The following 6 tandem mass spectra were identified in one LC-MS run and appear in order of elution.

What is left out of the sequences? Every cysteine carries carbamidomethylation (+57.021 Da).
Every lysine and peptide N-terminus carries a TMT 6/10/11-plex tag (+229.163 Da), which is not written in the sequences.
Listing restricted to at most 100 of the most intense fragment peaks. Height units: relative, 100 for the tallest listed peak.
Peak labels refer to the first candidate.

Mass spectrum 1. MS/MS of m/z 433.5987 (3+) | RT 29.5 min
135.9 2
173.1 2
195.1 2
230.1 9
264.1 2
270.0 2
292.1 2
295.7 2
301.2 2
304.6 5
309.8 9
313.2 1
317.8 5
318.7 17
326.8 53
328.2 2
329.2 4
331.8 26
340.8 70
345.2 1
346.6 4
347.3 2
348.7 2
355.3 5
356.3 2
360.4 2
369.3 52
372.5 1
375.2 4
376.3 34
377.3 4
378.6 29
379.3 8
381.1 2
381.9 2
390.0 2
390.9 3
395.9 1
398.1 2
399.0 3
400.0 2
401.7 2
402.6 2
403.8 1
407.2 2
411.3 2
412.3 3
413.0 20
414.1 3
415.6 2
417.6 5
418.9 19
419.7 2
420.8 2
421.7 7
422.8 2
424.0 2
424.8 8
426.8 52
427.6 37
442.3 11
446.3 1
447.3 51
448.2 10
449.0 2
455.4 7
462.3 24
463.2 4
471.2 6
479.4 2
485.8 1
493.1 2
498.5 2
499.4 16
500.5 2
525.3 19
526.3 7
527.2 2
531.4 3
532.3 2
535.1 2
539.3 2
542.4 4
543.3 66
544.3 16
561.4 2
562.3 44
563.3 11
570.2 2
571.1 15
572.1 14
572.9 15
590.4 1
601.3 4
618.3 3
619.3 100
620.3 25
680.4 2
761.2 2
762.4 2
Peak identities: {"376.3": "y1 +K", "447.3": "y2 +A", "562.3": "y3 +D", "619.3": "y4 +G", "378.6": "y5++ +H", "329.2": "b1 +V", "442.3": "b2 +I", "543.3": "b3 +T", "680.4": "b4 +H", "340.8": "b4++", "369.3": "b5++ +G", "426.8": "b6++ +D", "462.3": "b7++ +A", "525.3": "b3-H2O", "331.8": "b4-H2O++", "377.3": "y1 isotope", "448.2": "y2 isotope", "526.3": "b3-H2O isotope", "563.3": "y3 isotope", "620.3": "y4 isotope"}
Potential peptides:
- VITHGDAK (99%)
Elemental formula: C52[13C]8H101N13[15N]2O16 | Error: -1.3 ppm | Cleavage: one end was not made by the enzyme

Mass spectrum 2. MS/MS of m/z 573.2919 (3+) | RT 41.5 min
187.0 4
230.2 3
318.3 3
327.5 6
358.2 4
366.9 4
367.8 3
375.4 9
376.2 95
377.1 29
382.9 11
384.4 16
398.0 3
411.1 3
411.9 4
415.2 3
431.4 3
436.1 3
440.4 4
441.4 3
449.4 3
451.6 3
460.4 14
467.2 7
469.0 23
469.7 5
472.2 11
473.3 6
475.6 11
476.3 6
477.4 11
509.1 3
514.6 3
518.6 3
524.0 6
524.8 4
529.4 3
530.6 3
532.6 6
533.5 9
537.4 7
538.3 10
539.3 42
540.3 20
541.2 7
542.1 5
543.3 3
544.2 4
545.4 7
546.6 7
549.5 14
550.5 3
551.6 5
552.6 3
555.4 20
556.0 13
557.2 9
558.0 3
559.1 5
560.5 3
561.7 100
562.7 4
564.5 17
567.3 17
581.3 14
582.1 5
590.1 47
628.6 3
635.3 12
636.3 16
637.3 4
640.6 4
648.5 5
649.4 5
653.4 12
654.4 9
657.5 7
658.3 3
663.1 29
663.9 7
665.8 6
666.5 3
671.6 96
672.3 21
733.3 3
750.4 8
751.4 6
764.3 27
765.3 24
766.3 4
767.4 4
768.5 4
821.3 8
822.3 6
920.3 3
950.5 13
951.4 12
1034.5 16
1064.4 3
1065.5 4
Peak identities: {"376.2": "y1 +K", "539.3": "y2 +Y", "653.4": "y3 +N", "767.4": "y4 +N", "384.4": "y4++", "477.4": "y6++ +GE", "472.2": "b2 +NQ", "635.3": "b3 +Y", "764.3": "b4 +E", "821.3": "b5 +G", "950.5": "b6 +E", "475.6": "b6++", "1064.4": "b7 +N", "590.1": "b8++ +N", "671.6": "b9++ +Y", "358.2": "y1-H2O", "636.3": "y3-NH3", "750.4": "y4-NH3", "567.3": "parent-H2O+++", "377.1": "y1 isotope", "540.3": "y2 isotope", "637.3": "y3-NH3 isotope"}
Potential peptides:
- NQYEGENNYK with an M+1 precursor (98%)
Elemental formula: C69[13C]8H115N17[15N]2O25

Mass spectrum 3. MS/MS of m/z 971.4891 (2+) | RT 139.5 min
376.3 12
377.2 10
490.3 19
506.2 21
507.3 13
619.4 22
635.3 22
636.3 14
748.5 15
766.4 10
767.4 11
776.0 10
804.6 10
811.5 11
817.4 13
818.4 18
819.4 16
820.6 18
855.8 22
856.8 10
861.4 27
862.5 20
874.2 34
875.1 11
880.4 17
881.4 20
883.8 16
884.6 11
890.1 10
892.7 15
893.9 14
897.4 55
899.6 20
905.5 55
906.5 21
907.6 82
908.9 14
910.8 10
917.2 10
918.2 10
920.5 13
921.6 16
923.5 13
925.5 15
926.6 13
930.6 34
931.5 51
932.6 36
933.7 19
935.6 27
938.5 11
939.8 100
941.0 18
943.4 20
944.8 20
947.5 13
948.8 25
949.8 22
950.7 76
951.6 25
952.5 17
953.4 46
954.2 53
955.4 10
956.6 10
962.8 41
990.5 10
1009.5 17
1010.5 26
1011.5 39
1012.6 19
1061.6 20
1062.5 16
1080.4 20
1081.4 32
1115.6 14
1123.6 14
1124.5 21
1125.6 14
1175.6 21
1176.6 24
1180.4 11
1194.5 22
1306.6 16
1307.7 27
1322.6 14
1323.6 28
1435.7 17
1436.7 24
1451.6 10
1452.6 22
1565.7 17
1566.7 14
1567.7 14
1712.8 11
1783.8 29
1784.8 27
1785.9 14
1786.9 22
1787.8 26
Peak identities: {"376.3": "y1 +K", "490.3": "y2 +N", "619.4": "y3 +E", "748.5": "y4 +E", "861.4": "y5 +L", "990.5": "y6 +E", "1061.6": "y7 +A", "1306.6": "y9 +MN", "1435.7": "y10 +E", "506.2": "b2 +FE", "635.3": "b3 +E", "766.4": "b4 +M", "880.4": "b5 +N", "1080.4": "b7 +AE", "1322.6": "b9 +LE", "1451.6": "b10 +E", "1565.7": "b11 +N", "1176.6": "b8-NH3", "1175.6": "y8 or b8-H2O", "962.8": "parent-NH3++", "1566.7": "b11 isotope"}
Potential peptides:
- FEEMNAELEENK with an M+1 precursor (95%)
Elemental formula: C78[13C]8H135N17[15N]2O29S | Protein: E3 ubiquitin-protein ligase BRE1A (Rnf20, Q5DTM8) | Protein positions: 325-336 | Protein's organism: Mus musculus

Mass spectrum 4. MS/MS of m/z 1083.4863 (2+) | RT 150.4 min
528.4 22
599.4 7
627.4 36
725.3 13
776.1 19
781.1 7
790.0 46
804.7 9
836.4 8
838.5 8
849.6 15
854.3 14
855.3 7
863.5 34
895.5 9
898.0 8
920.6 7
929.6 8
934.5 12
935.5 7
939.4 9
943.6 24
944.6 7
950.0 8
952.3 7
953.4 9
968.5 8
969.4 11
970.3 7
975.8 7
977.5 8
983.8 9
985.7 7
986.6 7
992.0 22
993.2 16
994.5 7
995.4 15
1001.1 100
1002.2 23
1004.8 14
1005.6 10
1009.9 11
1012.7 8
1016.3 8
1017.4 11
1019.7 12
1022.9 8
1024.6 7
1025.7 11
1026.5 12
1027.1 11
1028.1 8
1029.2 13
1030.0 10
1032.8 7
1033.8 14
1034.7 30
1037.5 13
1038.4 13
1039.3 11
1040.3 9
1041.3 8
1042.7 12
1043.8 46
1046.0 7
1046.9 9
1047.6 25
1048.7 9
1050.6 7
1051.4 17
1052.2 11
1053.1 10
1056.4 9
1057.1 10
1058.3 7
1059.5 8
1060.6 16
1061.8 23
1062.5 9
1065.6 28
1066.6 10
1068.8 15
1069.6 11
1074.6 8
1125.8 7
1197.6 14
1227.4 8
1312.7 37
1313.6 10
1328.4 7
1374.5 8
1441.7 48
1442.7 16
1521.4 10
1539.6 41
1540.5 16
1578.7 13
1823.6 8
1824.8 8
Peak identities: {"725.3": "y5", "854.3": "y6 +E", "969.4": "y7 +D", "1227.4": "y9 +EE", "1328.4": "y10 +T", "1539.6": "y12 +PN", "1823.6": "y15 +ANV", "528.4": "b3 +IAN", "627.4": "b4 +V", "838.5": "b6 +PN", "1197.6": "b9 +TEE", "1312.7": "b10 +D", "1441.7": "b11 +E", "1578.7": "b12 +H", "790.0": "b12++", "863.5": "b13++ +F", "943.6": "b14++ +C", "1001.1": "b15++ +D", "1050.6": "b8-H2O", "599.4": "a4", "1074.6": "parent-H2O++", "855.3": "y6 isotope", "970.3": "y7 isotope", "1313.6": "b10 isotope", "1540.5": "y12 isotope", "1824.8": "y15 isotope"}
Potential peptides:
- IANVPNTEEDEHFCDF (99%)
Elemental formula: C91[13C]4H137N22[15N]O33S | Error: +0.3 ppm | Protein: Rod cGMP-specific 3',5'-cyclic phosphodiesterase subunit alpha (Pde6a, P27664) | Protein positions: 150-165 | Protein's organism: Mus musculus | Cleavage: one end was not made by the enzyme

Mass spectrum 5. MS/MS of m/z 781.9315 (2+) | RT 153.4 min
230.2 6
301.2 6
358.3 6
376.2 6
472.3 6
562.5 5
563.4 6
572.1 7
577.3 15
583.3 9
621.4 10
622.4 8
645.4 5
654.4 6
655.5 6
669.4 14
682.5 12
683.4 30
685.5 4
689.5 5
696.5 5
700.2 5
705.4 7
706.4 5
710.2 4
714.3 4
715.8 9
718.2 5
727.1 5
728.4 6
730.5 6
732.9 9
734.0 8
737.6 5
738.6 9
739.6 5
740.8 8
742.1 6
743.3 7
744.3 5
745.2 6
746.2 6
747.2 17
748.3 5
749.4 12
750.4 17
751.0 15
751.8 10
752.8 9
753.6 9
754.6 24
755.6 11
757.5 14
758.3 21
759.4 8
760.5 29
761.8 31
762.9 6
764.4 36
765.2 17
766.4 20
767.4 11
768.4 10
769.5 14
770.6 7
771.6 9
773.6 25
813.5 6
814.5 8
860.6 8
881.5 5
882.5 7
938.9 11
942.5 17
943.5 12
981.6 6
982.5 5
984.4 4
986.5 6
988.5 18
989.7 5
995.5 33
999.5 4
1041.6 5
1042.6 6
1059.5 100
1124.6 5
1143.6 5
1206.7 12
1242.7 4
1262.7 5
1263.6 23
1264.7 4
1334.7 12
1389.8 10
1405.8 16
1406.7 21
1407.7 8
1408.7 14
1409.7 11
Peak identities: {"621.4": "y5", "750.4": "y6 +E", "881.5": "y7 +M", "1262.7": "y11", "301.2": "b1 +A", "358.3": "b2 +G", "583.3": "b4 +PQ", "682.5": "b5 +V", "813.5": "b6 +M", "942.5": "b7 +E", "1041.6": "b8 +V", "1124.6": "b9-H2O", "654.4": "a5", "943.5": "b7 isotope"}
Potential peptides:
- AGPQVMEVTVFR (85%)
- other (15%)
Elemental formula: C67[13C]4H116N17[15N]O19S | Error: -0.3 ppm | Protein: Transmembrane glycoprotein NMB (Gpnmb, Q99P91) | Protein positions: 203-214 | Protein's organism: Mus musculus | Cleavage: one end was not made by the enzyme

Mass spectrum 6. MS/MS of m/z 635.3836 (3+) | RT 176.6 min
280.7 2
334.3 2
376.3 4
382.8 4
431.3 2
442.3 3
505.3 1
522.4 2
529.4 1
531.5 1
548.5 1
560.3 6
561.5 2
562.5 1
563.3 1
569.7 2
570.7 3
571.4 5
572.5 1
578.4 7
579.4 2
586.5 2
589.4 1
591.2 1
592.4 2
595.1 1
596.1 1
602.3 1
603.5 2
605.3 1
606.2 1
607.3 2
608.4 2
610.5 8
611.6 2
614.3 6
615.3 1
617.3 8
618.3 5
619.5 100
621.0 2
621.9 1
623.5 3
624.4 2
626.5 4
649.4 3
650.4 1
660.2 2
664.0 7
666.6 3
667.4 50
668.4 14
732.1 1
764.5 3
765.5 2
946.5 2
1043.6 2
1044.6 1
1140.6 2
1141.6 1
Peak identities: {"376.3": "y1 +K", "578.4": "y2 +W(+15.99)", "1043.6": "y7", "1140.6": "y8 +P", "570.7": "y8++", "619.5": "y9++ +P", "442.3": "b2 +VL", "667.4": "b4 +PQ", "764.5": "b5 +P", "431.3": "b6++ +P", "664.0": "b11++", "560.3": "y2-H2O", "610.5": "y9-H2O++", "561.5": "y2-H2O isotope", "579.4": "y2 isotope", "668.4": "b4 isotope", "765.5": "b5 isotope", "1044.6": "y7 isotope", "1141.6": "y8 isotope"}
Potential peptides:
- VLPQPPPPSLAW(+15.99)K (90%)
Elemental formula: C86[13C]8H148N18[15N]2O21 | Error: -2.5 ppm | Protein: Cyclic nucleotide-gated channel beta-1 (Cngb1, E1AZ71) | Protein positions: 209-221 | Protein's organism: Mus musculus

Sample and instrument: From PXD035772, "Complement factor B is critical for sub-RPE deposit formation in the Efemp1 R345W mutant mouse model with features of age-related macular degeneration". The biological source of the sample is Mus musculus. The study tests whether alternative complement pathway factor B (Cfb) is needed for sub-RPE deposit formation in Efemp1 R345W knock-in mice, a model with features of age-related macular degeneration. Eye proteomes from aged mice of different genotypes were compared by TMT11 multiplexed quantitative proteomics. All runs are fractions of one pooled labelled sample. Protease used: trypsin. The mass spectrometer used was Orbitrap Fusion Lumos, with CID as the fragmentation method. The fragment scans are low resolution (about ±0.5 m/z).